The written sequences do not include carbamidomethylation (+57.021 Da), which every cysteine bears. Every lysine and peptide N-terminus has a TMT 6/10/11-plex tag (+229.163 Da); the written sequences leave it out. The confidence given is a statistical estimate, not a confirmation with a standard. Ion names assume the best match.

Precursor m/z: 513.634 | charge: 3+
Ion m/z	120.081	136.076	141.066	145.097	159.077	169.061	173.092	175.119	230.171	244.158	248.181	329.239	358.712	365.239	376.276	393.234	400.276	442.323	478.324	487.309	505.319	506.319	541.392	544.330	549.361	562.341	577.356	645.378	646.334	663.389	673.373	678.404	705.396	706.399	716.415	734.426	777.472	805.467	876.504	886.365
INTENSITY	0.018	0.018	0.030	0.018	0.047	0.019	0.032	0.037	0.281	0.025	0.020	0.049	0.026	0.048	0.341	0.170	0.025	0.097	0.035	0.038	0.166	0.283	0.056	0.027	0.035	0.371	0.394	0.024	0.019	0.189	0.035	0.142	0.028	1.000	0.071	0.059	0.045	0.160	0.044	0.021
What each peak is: 376.276 (y1 +K), 505.319 (y2 +E), 562.341 (y3 +G), 663.389 (y4 +T), 734.426 (y5 +A), 393.234 (b1 +Y), 506.319 (b2 +L), 577.356 (b3 +A), 706.399 (b4 +E), 805.467 (b5 +V), 876.504 (b6 +A), 487.309 (y2-H2O), 244.158 (y2-H2O²⁺), 544.330 (y3-H2O), 645.378 (y4-H2O), 716.415 (y5-H2O), 358.712 (y5-H2O²⁺), 365.239 (a1), 478.324 (a2), 549.361 (a3), 678.404 (a4), 777.472 (a5), 141.066 (internal-TG-H2O), 145.097 (internal-AT-CO), 159.077 (internal-TG), 173.092 (internal-AT), 136.076 (imm(Y)), 230.171 (intact tag)
Call: YLAEVATGEK
Estimated confidence: near certain
PTMs: only the fixed ones | Molecular formula: C64[13C]8H117N13[15N]2O21 | Calculated monoisotopic mass: 1537.8758 Da | Intensity explained: 91% | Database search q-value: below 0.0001 | Protein match: 14-3-3 protein gamma (Ywhag, P61982) | Species: Mus musculus | Precursor neutral mass: 1537.880 Da | Residues the ladder does not order: none

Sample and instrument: Organism(s): Mus musculus. Sample details: material: spinal cord, Triton X-100 insoluble fraction; extract: 0.5% Triton X-100 insoluble fraction. Digest: trypsin. Acquisition was done on Orbitrap Fusion Lumos.